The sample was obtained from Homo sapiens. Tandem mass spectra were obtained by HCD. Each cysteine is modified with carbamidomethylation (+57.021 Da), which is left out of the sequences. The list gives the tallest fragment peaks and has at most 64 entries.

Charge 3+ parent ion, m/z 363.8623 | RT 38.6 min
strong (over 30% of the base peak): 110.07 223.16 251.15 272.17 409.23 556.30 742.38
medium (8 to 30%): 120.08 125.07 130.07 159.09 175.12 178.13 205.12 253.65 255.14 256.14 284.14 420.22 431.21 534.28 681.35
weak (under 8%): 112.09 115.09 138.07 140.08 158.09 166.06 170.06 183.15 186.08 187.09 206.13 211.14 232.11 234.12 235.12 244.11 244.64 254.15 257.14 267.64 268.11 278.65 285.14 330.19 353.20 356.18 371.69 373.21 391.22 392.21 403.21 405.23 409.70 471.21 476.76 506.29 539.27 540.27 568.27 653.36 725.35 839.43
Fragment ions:
110.07	imm H
112.09	imm R-NH3
120.08	imm F
158.09	y_1-NH3
159.09	imm W
175.12	y_1
183.15	int. LP-CO
205.12	y_3(2+)
211.14	int. LP
223.16	a_2
235.12	int. HP
251.15	b_2
255.14	y_2-NH3
256.14	int. PW-CO
267.64	b_4(2+)
272.17	y_2
278.65	y_4(2+)
284.14	int. PW
285.14	int. FH
330.19	b_3-H2O
371.69	y_5(2+)
391.22	y_3-H2O
392.21	y_3-NH3
409.23	y_3
409.70	b_6(2+)
420.22	y_6(2+)
431.21	int. PWF
471.21	int. WFH
476.76	y_7(2+)
506.29	a_4
534.28	b_4
539.27	y_4-NH3
556.30	y_4
568.27	int. PWFH
653.36	a_5
681.35	b_5
725.35	y_5-NH3
742.38	y_5
839.43	y_6
Suggested sequence: HLPWFHPR
Certainty: 0.99
Modifications: none
Elemental formula: C54H72N16O9
Theoretical neutral mass: 1088.5668 Da
Precursor mass error: -1.6 ppm
Bonds covered: 7 of 7
Protein match: CUB domain-containing protein 1 (CDCP1, Q9H5V8)
Taxon: Homo sapiens
Order not fixed by the main ion series: none